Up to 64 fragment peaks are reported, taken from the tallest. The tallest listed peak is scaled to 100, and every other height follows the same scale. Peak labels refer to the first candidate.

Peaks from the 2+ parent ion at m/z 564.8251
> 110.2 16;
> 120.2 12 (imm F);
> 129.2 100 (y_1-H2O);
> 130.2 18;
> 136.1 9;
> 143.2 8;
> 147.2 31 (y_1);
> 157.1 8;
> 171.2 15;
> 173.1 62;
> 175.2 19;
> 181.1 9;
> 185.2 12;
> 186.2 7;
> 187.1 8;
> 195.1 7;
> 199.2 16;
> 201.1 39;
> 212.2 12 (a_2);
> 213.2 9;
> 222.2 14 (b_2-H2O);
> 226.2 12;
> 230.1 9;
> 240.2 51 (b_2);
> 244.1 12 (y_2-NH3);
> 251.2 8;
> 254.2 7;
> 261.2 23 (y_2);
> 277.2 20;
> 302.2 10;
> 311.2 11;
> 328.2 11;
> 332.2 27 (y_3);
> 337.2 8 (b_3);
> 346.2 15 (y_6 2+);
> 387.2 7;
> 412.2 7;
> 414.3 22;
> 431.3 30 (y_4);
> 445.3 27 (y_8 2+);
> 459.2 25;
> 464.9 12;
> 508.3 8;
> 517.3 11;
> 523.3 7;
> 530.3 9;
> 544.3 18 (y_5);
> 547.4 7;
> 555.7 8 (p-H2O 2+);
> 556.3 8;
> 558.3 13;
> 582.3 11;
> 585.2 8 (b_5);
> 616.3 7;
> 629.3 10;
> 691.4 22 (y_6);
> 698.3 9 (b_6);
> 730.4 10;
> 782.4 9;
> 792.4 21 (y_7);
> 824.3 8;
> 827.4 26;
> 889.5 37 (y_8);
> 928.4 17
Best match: (pyro)-EKPTFLVANK
Match probability: 65%
Lower-ranked matches: none in contention

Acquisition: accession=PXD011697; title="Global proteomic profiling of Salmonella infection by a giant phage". The sample derives from Salmonella phage SPN3US. Sample details: material: cells; medium: M9CA medium with glucose. Protease: trypsin. Run on Orbitrap Fusion Lumos. MS2 resolution: low (0.5 m/z tolerance).